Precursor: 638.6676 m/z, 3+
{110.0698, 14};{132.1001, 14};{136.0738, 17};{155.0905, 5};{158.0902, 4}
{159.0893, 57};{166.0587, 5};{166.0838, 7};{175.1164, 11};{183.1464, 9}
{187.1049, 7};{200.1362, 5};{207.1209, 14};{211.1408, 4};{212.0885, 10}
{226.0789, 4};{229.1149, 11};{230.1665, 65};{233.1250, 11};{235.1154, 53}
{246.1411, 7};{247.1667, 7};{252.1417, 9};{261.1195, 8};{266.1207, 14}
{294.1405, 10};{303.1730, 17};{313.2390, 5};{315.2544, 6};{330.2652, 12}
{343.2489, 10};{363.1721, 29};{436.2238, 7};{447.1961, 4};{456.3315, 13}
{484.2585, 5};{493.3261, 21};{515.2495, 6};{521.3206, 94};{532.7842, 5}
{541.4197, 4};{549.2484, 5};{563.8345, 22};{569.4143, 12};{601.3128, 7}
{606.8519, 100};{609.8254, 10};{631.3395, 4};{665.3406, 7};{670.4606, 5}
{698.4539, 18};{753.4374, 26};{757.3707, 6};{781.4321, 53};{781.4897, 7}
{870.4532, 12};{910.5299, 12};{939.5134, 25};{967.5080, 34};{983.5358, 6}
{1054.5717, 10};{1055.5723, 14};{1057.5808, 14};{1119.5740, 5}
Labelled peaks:
y1: 132.1001
y2: 246.1411
b2: 521.3206
b4: 781.4321
b5: 967.5080
b5 2+: 484.2585
b6 2+: 532.7842
b7 2+: 601.3128
b8 2+: 665.3406
y2-NH3: 229.1149
a1: 330.2652
a2: 493.3261
a4: 753.4374
a5: 939.5134
PHQ internal: 363.1721
PYW internal: 447.1961
WPHQ internal: 549.2484
imm(H): 110.0698
imm(Y): 136.0738
imm(W): 159.0893
tag ion: 230.1665
Best hit: K[+229.1629]YPYWPHQPIENL
Assignment confidence: 90%
Mods: a TMT 6/10/11-plex tag on K1 | Precursor mass error: -11.9 ppm | Intensity explained: 49% | Backbone bonds with an ion: 8 of 12 | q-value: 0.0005

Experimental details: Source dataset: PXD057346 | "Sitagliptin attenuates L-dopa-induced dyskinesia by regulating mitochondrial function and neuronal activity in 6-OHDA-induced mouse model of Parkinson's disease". Species sampled: Mus musculus. Experimental condition: run type: fraction series; material: striatum; mixed conditions: vehicle + L-dopa and sitagliptin + L-dopa; fraction: fraction 01. The peptides come from proteins digested with trypsin. Precursors were fragmented using HCD; instrument: Orbitrap Exploris 240.